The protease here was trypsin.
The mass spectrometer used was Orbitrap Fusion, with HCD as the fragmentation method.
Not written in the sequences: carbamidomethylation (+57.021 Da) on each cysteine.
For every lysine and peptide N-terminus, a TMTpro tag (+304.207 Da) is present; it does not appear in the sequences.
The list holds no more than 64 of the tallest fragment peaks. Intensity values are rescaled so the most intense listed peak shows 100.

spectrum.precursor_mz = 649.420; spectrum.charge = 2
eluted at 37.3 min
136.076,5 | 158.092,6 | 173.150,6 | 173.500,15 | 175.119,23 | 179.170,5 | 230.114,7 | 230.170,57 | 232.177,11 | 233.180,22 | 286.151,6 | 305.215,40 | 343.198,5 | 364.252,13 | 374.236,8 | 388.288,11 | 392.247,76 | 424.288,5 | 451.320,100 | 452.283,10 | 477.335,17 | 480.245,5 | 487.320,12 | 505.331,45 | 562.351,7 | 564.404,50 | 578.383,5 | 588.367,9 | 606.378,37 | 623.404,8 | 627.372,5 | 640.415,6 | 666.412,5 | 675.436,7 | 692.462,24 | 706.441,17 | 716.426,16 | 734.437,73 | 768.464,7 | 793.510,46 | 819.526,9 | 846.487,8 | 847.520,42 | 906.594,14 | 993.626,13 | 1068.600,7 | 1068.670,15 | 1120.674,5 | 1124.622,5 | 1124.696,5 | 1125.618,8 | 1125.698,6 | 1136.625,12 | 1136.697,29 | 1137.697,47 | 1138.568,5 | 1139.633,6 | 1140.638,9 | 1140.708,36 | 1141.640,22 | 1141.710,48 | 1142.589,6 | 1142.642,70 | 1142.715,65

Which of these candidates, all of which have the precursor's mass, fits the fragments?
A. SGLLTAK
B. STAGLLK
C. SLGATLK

SLGATLK, listed as C. Matched b and y ions stand at 7 for A, 6 for B and 9 for C.

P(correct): 85%
Peak annotations:
230.114 int GAT
305.215 whole tag
343.198 int LGAT
364.252 a1+
392.247 b1+
451.320 y1+
477.335 a2+
487.320 b2-H2O+
505.331 b2+
562.351 b3+
564.404 y2+
640.415 parent-H2O++
706.441 a5+
716.426 b5-H2O+
734.437 b5+
793.510 y5+
819.526 a6+
847.520 b6+
906.594 y6+